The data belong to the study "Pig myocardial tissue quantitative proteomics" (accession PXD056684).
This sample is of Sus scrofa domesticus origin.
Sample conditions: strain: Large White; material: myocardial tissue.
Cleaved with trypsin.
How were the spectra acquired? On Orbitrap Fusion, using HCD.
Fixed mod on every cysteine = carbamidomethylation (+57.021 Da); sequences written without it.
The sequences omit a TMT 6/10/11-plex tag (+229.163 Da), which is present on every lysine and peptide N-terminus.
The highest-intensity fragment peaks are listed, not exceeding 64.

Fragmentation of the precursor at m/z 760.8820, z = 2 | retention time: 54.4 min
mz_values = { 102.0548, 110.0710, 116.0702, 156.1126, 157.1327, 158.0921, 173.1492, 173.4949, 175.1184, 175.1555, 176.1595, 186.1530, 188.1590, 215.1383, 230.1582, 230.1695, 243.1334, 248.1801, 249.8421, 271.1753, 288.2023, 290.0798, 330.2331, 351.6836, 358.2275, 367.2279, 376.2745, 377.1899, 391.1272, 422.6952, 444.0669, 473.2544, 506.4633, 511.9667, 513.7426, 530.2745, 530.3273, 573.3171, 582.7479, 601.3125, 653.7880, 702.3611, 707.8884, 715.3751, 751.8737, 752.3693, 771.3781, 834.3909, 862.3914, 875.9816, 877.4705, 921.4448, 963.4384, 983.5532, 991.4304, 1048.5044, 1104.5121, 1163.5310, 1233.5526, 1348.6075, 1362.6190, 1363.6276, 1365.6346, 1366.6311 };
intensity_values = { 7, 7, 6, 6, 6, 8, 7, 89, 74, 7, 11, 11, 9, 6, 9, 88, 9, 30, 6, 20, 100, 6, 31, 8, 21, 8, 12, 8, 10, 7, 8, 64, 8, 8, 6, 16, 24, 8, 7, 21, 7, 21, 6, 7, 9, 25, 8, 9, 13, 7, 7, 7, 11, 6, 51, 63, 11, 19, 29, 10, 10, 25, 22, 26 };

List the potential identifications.
QDGATCELEIR
Confidence in the match: high

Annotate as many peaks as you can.
102.0548 → imm. E
158.0921 → y1-NH3+
175.1184 → y1+
215.1383 → internal EL-CO
230.1695 → cleaved tag
243.1334 → internal EL
271.1753 → y2-NH3+
288.2023 → y2+
290.0798 → internal CE
330.2331 → a1+
358.2275 → b1+
391.1272 → internal TCE
473.2544 → b2+
530.2745 → b3+
530.3273 → y4+
573.3171 → a4+
601.3125 → b4+
702.3611 → b5+
751.8737 → precursor-H2O++
752.3693 → precursor-NH3++
834.3909 → a6+
862.3914 → b6+
963.4384 → a7+
991.4304 → b7+
1048.5044 → y9+
1104.5121 → b8+
1163.5310 → y10+
1233.5526 → b9+

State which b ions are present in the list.
b1, b2, b3, b4, b5, b6, b7, b8 and b9.

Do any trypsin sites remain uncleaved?
Count: 0.